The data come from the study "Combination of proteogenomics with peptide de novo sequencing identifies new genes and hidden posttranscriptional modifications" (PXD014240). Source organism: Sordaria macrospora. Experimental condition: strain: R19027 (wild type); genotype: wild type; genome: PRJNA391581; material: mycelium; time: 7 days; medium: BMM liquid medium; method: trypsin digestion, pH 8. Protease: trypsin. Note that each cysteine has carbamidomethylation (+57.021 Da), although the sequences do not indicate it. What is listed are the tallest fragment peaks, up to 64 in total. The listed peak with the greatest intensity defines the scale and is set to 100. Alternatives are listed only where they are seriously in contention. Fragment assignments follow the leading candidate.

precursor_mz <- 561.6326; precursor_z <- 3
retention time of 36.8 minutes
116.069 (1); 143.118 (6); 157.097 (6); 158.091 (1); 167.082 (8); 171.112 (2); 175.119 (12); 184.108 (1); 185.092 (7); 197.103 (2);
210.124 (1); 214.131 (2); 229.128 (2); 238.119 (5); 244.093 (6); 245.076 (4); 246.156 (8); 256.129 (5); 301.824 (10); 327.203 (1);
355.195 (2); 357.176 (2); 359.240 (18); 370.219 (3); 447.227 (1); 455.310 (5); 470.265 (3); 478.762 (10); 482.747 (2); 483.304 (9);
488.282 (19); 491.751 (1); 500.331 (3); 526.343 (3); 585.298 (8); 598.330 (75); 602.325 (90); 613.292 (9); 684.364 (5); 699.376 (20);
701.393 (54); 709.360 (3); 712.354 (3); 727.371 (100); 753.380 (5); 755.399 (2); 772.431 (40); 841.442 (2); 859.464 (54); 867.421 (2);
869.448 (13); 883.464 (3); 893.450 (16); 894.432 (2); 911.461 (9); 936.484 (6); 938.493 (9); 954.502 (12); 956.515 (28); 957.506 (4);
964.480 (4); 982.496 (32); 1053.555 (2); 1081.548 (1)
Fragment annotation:
175.119: y1
246.156: y2
359.240: y3
488.282: y4
602.325: y5
701.393: y6
772.431: y7
859.464: y8
956.515: y9
478.762: y9++
214.131: b2
370.219: b4
483.304: b5
598.330: b6
727.371: b7
911.461: b9
982.496: b10
491.751: b10++
158.091: y1-NH3
229.128: y2-NH3
585.298: y5-NH3
684.364: y6-NH3
755.399: y7-NH3
197.103: b2-NH3
709.360: b7-H2O
893.450: b9-H2O
894.432: b9-NH3
447.227: b9-H2O++
964.480: b10-H2O
482.747: b10-H2O++
455.310: a5
699.376: a7
883.464: a9
954.502: a10
143.118: GI-CO internal
157.097: VG internal
167.082: PS-H2O internal
171.112: GI internal
185.092: PS internal
238.119: PSA-H2O internal
244.093: NE internal
245.076: DE internal
256.129: PSA internal
355.195: PSAV internal
357.176: NEI internal
First choice: GRVGIDEPSAVNEIAR
Confidence: 99%
Not ruled out: none in contention
Mods: none | Monoisotopic mass: 1681.8747 Da | Mass error: +0.7 ppm | Bonds covered: 13 of 15 | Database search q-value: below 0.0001 | Protein: BTB domain transcription factor (SMACR_00291, A0A8S9A470) | Protein positions: 120-135 | Species: Sordaria macrospora | Observed mass: 1681.876 Da | Stretches of unproven order: G1-R2, V3-G4